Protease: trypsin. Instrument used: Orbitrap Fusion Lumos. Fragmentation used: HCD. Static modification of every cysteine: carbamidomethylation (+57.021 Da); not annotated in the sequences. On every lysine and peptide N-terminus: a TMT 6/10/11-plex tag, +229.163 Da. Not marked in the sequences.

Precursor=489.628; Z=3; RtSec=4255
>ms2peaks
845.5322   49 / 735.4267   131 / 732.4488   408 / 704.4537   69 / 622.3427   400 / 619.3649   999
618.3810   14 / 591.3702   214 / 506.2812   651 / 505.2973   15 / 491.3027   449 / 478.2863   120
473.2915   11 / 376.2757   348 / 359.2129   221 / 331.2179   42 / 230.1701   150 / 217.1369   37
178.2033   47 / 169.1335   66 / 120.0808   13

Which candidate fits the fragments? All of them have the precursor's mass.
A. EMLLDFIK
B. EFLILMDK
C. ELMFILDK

B, namely EFLILMDK.

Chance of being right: 99%
Assignments:
* 120.0808 = immonium F
* 230.1701 = tag ion
* 331.2179 = a1
* 359.2129 = b1
* 376.2757 = y1
* 473.2915 = y2-H2O
* 478.2863 = a2
* 491.3027 = y2
* 506.2812 = b2
* 591.3702 = a3
* 619.3649 = b3
* 622.3427 = y3
* 704.4537 = a4
* 732.4488 = b4
* 735.4267 = y4
* 845.5322 = b5